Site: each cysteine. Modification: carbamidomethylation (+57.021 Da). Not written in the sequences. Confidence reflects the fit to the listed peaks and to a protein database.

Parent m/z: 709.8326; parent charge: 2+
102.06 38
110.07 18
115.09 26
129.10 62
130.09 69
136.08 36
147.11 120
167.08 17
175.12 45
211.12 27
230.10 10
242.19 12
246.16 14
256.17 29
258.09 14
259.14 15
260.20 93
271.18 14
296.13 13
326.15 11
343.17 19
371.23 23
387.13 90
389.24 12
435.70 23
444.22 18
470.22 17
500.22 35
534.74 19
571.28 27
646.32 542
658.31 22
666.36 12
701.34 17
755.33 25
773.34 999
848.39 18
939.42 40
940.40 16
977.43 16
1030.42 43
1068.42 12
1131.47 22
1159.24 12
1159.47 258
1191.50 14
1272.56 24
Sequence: ARDVESDPCEIK
Reliability: 99%
PTMs: only the fixed ones; Elemental formula: C57H95N17O23S; Monoisotopic mass: 1417.6507 Da; Explained intensity: 86%; Cleavages seen: 9 of 11; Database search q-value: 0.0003; Precursor neutral mass: 1417.651 Da
Interpreted peaks:
102.06 38 E immonium
110.07 18 unknown
115.09 26 unknown
129.10 62 y_1-H2O
130.09 69 y_1-NH3
136.08 36 unknown
147.11 120 y_1
167.08 17 unknown
175.12 45 unknown
211.12 27 b_2-NH3
230.10 10 int(PC-CO)
242.19 12 y_2-H2O
246.16 14 unknown
256.17 29 unknown
258.09 14 int(PC)
259.14 15 unknown
260.20 93 y_2
271.18 14 unknown
296.13 13 unknown
326.15 11 b_3-NH3
343.17 19 b_3
371.23 23 y_3-H2O
387.13 90 int(PCE)
389.24 12 y_3
435.70 23 b_8++
444.22 18 unknown
470.22 17 unknown
500.22 35 int(PCEI)
534.74 19 unknown
571.28 27 b_5
646.32 542 y_5
658.31 22 b_6
666.36 12 unknown
701.34 17 unknown
755.33 25 b_7-H2O
773.34 999 b_7
848.39 18 y_7
939.42 40 unknown
940.40 16 unknown
977.43 16 y_8
1030.42 43 b_9
1068.42 12 unknown
1131.47 22 unknown
1159.24 12 unknown
1159.47 258 b_10
1191.50 14 unknown
1272.56 24 b_11

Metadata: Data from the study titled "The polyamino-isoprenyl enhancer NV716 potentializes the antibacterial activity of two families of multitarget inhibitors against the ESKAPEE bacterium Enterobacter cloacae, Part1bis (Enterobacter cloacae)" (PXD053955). The sample was prepared from Enterobacter cloacae. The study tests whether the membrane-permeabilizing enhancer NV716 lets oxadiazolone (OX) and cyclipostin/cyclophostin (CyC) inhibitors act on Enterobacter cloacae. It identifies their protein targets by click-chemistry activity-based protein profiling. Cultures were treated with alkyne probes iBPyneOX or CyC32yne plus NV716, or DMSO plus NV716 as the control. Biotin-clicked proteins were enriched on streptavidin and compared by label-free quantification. Cells treated overnight with probe plus NV716 were bead-lysed, clicked to desthiobiotin-PEG3-azide and enriched on streptavidin. Proteins ran briefly into a NuPAGE gel and were trypsin digested. LC-MS/MS ran on a Q Exactive Plus with HCD, label-free quantification. The sample: strain: ATCC 23355; material: cell lysate; extract: streptavidin enrichment of click-labelled proteins. Digest: trypsin. MS instrument: Q Exactive Plus. Note that fragments of known charge are reported as if singly charged.